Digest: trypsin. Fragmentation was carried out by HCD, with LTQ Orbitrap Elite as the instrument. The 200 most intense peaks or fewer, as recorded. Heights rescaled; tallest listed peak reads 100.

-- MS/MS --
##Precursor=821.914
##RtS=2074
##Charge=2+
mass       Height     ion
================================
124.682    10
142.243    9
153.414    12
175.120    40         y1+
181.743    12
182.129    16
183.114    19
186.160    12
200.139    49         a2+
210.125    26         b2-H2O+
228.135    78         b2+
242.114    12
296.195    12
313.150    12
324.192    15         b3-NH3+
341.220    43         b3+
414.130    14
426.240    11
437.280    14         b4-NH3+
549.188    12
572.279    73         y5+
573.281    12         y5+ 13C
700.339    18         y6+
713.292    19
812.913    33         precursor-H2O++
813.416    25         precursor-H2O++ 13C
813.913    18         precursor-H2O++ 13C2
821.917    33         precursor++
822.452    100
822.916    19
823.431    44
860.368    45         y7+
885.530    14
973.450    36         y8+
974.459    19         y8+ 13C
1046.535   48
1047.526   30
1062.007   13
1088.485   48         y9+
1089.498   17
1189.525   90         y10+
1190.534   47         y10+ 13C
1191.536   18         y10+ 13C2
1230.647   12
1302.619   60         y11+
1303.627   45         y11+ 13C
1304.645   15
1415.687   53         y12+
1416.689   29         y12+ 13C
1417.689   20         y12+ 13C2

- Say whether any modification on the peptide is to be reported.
  Yes, list carbamidomethylation on C8.

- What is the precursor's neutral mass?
  1641.813 Da, the result of (m/z minus 1.00728) times 2.

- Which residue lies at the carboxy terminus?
  Arginine [R].

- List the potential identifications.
  QVILTDLC(+57.02)QPNADR
How sure: 99%
Lower-ranked matches: none

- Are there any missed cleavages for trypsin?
  The peptide contains none.

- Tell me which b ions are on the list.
  b2 and b3.